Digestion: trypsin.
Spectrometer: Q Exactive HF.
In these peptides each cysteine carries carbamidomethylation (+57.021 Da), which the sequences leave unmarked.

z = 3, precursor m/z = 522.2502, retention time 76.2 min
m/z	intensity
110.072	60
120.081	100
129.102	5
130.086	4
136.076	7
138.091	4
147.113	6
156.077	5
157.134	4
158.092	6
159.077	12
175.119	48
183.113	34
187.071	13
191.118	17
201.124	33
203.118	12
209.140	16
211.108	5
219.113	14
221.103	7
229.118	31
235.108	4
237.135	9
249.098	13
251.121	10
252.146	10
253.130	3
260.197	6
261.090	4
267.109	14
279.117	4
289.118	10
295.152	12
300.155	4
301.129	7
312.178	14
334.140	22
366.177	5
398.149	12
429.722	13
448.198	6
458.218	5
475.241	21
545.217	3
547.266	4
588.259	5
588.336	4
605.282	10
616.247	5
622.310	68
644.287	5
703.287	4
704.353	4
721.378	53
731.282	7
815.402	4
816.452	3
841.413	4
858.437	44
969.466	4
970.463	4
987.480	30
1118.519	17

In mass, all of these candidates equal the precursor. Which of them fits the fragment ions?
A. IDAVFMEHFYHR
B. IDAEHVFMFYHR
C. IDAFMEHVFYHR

Which one? C, IDAFMEHVFYHR. Matched b and y fragment ions: 6 for A, 6 for B and 11 for C.

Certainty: 99%
Interpreted peaks: 120.081 imm(F) | 622.310 y4 | 110.072 imm(H) | 721.378 y5 | 175.119 y1 | 858.437 y6 | 201.124 a2 | 229.118 b2 | 987.480 y7 | 334.140 DAF internal | 475.241 y3 | 191.118 AF-CO internal | 1118.519 y8 | 209.140 HV-CO internal | 267.109 EH internal | 219.113 AF internal | 312.178 y2 | 429.722 y6 2+ | 187.071 DA internal | 249.098 EH-H2O internal | 159.077 DA-CO internal | 398.149 MEH internal | 295.152 y2-NH3 | 251.121 FM-CO internal | 605.282 y4-NH3 | 237.135 HV internal | 136.076 imm(Y) | 301.129 YH internal | 448.198 FYH internal | 158.092 y1-NH3 | 211.108 b2-H2O | 458.218 y3-NH3 | 366.177 EHV internal | 279.117 FM internal | 261.090 ME internal | 300.155 b3 | 704.353 y5-NH3 | 970.463 y7-H2O isotope | 841.413 y6-NH3 | 969.466 y7-H2O | 547.266 HVFY internal | 545.217 FMEH internal